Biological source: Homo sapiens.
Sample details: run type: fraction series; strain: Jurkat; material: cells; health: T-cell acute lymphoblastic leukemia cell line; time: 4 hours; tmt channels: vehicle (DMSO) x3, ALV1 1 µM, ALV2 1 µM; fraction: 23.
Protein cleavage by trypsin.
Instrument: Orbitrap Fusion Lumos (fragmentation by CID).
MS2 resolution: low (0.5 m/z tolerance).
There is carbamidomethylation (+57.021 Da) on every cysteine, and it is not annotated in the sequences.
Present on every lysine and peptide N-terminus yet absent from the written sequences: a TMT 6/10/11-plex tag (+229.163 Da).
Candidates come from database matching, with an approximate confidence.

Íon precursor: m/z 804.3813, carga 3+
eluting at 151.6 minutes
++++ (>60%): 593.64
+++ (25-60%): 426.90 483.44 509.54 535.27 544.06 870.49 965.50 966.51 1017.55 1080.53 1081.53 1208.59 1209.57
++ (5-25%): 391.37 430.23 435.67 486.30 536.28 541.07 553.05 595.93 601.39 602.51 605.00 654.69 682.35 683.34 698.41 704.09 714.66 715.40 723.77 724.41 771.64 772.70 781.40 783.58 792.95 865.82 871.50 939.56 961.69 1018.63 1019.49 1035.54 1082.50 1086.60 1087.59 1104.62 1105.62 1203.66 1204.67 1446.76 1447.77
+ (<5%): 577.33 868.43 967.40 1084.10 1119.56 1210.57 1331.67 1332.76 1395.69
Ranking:
#1 GAQDPTAFSVQDPWFCEAR [confident]
Calculated monoisotopic mass: 2410.1215 Da
Mass error: +0.2 ppm
Share of listed intensity explained: 65%
Cleavages seen: 12 of 18
Species: Homo sapiens
Peak annotations:
* 483.44 = y7²⁺
* 486.30 = b3
* 509.54 = b8²⁺
* 535.27 = y4
* 536.28 = y4 13C
* 544.06 = b9-H2O²⁺
* 553.05 = b9²⁺
* 593.64 = b10-H2O²⁺
* 595.93 = y9-H2O²⁺
* 601.39 = b4
* 605.00 = y9²⁺
* 654.69 = y10²⁺
* 682.35 = y5
* 683.34 = y5 13C
* 698.41 = b5
* 723.77 = b12²⁺
* 771.64 = y12²⁺
* 772.70 = b13²⁺
* 781.40 = b6-H2O
* 865.82 = b14²⁺
* 868.43 = y6
* 870.49 = b7
* 871.50 = b7 13C
* 965.50 = y7
* 1017.55 = b8
* 1018.63 = b8 13C
* 1080.53 = y8
* 1086.60 = b9-H2O
* 1087.59 = b9-H2O 13C
* 1104.62 = b9
* 1203.66 = b10
* 1208.59 = y9
* 1331.67 = b11
* 1332.76 = b11 13C
* 1446.76 = b12